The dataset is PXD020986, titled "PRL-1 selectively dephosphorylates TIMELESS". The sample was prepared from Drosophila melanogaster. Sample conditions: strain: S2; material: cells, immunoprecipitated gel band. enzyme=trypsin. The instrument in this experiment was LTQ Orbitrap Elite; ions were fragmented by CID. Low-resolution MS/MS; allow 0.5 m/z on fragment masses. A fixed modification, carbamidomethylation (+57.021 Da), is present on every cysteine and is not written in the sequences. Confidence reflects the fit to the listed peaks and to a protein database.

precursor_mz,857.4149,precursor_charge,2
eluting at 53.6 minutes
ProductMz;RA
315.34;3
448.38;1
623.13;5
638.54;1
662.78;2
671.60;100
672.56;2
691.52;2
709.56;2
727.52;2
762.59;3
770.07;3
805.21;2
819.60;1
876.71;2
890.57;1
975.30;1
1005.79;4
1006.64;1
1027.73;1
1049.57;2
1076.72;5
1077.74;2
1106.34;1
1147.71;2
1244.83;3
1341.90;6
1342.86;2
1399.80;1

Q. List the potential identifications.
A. {"GWEPPAAENAFSAAPAK": "high, 99%"}

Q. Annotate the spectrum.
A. 671.60 is y14^2, 1341.90 is y14, 1076.72 is y11, 623.13 is y13^2, 315.34 is y3, 762.59 is y8, 1244.83 is y13, 1147.71 is y12, 1342.86 is y14 13C, 1077.74 is y11 13C, 1399.80 is b14

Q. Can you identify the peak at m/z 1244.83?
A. m/z 1244.83 is identified as y13, representing the last 13 residues (PAAENAFSAAPAK), charge 1+.

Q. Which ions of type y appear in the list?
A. y3, y8, y11, y12, y13 and y14.